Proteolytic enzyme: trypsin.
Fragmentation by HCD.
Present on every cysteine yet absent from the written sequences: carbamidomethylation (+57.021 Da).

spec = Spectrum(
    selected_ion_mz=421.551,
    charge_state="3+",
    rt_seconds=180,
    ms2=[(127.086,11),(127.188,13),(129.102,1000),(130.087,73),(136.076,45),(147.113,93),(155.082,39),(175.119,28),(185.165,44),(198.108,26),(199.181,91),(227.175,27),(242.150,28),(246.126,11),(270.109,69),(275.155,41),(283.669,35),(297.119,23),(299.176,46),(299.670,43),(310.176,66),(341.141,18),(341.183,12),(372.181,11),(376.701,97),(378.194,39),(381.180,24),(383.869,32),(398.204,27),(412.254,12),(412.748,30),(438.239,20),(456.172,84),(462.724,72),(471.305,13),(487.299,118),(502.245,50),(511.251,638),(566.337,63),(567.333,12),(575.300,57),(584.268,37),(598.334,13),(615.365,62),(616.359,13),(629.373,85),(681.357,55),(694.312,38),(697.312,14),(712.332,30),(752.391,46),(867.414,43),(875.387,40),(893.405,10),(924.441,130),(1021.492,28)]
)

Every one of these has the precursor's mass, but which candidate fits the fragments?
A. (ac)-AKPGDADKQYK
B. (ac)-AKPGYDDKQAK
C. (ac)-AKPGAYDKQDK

The answer is A. Number of matched b and y ions: 17 for A, 8 for B and 8 for C.

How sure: confident
Labelled peaks:
129.10: y1-18
511.25: b5
924.44: y8
376.70: y6^2
147.11: y1
456.17: int. PGDAD
130.09: y1-17
462.72: y8^2
270.11: int. PGD
310.18: y2
566.34: y4
575.30: y10^2
681.36: y5
502.25: y9-18^2
752.39: y6
136.08: Y immonium
867.41: y7
275.16: y4-17^2
155.08: int. PG
584.27: int. PGDADK
283.67: y4^2
383.87: y10^3
1021.49: y9
242.15: b2
398.20: int. KPGD
438.24: y3
697.31: b7
341.18: y5^2
127.09: int. PG-28